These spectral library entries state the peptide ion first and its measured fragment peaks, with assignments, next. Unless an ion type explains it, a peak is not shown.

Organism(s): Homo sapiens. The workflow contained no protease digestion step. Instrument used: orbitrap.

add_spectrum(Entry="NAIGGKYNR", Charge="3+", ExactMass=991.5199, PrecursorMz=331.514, data=[(694.364, 100.00, "y6"), (452.226, 64.75, "y3"), (637.342, 29.25, "y5"), (580.321, 18.96, "y4"), (158.093, 15.47, "a2"), (136.076, 13.81, "immonium Y"), (289.163, 13.46, "y2"), (175.119, 11.07, "y1"), (563.296, 10.39, "y4-17"), (677.339, 7.20, "y6-17"), (169.061, 7.09, "b2-17"), (807.446, 5.37, "y7"), (186.088, 4.49, "b2"), (272.136, 4.03, "y2-17"), (435.200, 4.00, "y3-17"), (406.209, 2.56, "internal KYN"), (243.147, 1.95, "internal GGK"), (310.662, 1.51, "y5-17^2")])
P(correct): 99%